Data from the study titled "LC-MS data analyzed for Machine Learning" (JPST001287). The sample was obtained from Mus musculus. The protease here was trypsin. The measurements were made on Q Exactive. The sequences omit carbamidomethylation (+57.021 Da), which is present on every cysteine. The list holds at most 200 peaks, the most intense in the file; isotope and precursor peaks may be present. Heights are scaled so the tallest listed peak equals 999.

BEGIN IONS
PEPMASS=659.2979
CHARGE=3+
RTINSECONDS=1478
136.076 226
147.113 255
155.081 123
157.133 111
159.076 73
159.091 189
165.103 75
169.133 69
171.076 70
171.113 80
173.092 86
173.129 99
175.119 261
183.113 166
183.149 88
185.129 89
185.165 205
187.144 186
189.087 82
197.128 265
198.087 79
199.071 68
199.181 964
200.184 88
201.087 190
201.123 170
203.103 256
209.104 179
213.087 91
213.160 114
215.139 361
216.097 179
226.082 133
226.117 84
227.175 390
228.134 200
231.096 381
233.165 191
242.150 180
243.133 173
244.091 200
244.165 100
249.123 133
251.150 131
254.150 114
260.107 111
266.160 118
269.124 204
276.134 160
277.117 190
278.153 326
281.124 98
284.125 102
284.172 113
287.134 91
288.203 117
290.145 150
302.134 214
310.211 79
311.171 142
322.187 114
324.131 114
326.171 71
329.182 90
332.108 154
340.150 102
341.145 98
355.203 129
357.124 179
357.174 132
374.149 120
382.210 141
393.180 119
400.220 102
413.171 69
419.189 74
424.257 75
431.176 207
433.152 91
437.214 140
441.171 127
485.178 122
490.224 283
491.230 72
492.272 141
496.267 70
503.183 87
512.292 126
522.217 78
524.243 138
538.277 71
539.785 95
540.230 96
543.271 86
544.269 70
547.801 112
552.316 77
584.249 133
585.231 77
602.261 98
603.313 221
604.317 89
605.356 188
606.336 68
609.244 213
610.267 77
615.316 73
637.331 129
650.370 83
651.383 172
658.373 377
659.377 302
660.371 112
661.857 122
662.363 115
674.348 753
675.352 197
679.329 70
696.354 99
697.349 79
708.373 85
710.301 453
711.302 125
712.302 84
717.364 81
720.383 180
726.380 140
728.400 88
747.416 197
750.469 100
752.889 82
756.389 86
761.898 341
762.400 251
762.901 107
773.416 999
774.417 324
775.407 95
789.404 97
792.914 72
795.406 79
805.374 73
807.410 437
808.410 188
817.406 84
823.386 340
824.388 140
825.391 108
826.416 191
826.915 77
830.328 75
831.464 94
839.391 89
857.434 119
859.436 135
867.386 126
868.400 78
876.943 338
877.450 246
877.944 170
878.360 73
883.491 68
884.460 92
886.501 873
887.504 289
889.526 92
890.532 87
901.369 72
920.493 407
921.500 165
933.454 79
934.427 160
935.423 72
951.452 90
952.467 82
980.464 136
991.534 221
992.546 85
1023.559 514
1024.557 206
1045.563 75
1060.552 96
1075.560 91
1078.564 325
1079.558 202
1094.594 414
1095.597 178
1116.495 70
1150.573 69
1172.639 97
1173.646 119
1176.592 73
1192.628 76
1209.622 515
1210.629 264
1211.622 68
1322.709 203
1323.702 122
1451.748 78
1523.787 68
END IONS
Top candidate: ENMQVFEFQLTSEDMK
Confidence: fairly high, 90%
Also possible: none
Molecular formula: C85H130N20O30S2; Calculated mass: 1974.8703 Da; Precursor error: +0.8 ppm; Explained intensity: 10%; Backbone bonds with an ion: 9 of 15; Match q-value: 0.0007; From protein: Estradiol 17 beta-dehydrogenase 5 (Akr1c6, P70694); Species: Mus musculus; Neutral mass: 1974.872 Da; Order not fixed by the main ion series: E1-N2, M3-V5, F6-F8, T11-S12
Fragment annotation: 147.113 (y(1)); 216.097 (a(2)); 226.082 (b(2)-H2O); 244.091 (b(2)); 278.153 (y(2)); 357.124 (b(3)-H2O); 393.180 (y(3)); 485.178 (b(4)-H2O); 522.217 (y(4)); 584.249 (b(5)-H2O); 585.231 (b(5)-NH3); 602.261 (b(5)); 710.301 (y(6)); 711.302 (y(6) isotope); 712.302 (y(6) 2nd isotope); 805.374 (y(7)-H2O); 823.386 (y(7)); 824.388 (y(7) isotope); 825.391 (y(7) 2nd isotope); 951.452 (y(8))